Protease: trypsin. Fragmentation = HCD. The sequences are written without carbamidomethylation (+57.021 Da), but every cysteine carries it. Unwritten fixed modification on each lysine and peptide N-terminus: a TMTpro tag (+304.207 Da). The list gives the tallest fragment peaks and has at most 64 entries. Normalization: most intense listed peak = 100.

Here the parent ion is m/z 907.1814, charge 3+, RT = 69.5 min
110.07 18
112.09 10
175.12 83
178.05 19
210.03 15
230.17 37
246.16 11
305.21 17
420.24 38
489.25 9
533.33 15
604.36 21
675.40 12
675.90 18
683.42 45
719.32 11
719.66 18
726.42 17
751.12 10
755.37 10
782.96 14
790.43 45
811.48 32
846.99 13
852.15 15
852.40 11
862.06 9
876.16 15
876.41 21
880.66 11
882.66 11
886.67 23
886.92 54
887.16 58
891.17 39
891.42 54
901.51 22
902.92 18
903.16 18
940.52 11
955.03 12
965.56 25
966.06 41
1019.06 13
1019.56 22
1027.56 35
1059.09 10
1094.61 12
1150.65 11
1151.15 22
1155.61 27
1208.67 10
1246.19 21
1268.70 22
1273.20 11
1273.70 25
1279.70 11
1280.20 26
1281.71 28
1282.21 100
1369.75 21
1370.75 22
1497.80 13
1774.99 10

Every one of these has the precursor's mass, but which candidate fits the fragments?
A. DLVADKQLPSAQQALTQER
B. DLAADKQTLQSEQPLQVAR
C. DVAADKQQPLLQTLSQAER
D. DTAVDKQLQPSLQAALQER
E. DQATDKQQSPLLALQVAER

DLAADKQTLQSEQPLQVAR, labeled B.

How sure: 0.99
Fragment annotation:
m/z 112.09: Imm-R-NH3
m/z 175.12: y1
m/z 246.16: y2
m/z 305.21: tag ion
m/z 420.24: b1
m/z 533.33: b2
m/z 604.36: b3
m/z 675.40: b4
m/z 675.90: b7 2+
m/z 683.42: y6
m/z 726.42: b8 2+
m/z 782.96: b9 2+
m/z 790.43: b5
m/z 811.48: y7
m/z 846.99: b10 2+
m/z 901.51: precursor-NH3 3+
m/z 940.52: y8
m/z 955.03: b12 2+
m/z 965.56: y14 2+
m/z 966.06: y14 2+ isotope
m/z 1019.06: b13 2+
m/z 1019.56: b13 2+ isotope
m/z 1027.56: y9
m/z 1150.65: y18 2+
m/z 1151.15: y18 2+ isotope
m/z 1155.61: y10
m/z 1268.70: y11
m/z 1369.75: y12
m/z 1370.75: y12 isotope
m/z 1497.80: y13